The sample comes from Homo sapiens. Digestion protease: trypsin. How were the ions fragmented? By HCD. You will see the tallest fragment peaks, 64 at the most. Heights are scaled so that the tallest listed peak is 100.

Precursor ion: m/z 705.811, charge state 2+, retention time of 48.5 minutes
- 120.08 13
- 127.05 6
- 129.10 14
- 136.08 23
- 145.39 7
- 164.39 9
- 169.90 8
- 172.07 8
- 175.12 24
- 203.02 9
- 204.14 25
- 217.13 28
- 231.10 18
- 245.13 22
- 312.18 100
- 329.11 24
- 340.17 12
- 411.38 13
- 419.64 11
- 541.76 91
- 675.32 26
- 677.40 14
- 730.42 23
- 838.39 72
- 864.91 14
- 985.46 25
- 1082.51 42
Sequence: (ac)-DGNPFYFTDHR (prob. 99%)
Elemental formula: C64H83N17O20
Calculated monoisotopic mass: 1409.6000 Da
Bonds covered: 6 of 10
From protein: Neural cell adhesion molecule L1-like protein (CHL1, O00533)
Organism: Homo sapiens
Residues whose order the peaks leave open: D1-N3, F7-D9
Fragment matches:
- 120.08 13 = immonium F
- 127.05 6 = ?
- 129.10 14 = ?
- 136.08 23 = immonium Y
- 145.39 7 = ?
- 164.39 9 = ?
- 169.90 8 = ?
- 172.07 8 = internal GN
- 175.12 24 = y1
- 203.02 9 = ?
- 204.14 25 = ?
- 217.13 28 = internal PF-CO
- 231.10 18 = ?
- 245.13 22 = internal PF
- 312.18 100 = y2
- 329.11 24 = b3
- 340.17 12 = ?
- 411.38 13 = ?
- 419.64 11 = ?
- 541.76 91 = y8 2+
- 675.32 26 = y5
- 677.40 14 = ?
- 730.42 23 = ?
- 838.39 72 = y6
- 864.91 14 = ?
- 985.46 25 = y7
- 1082.51 42 = y8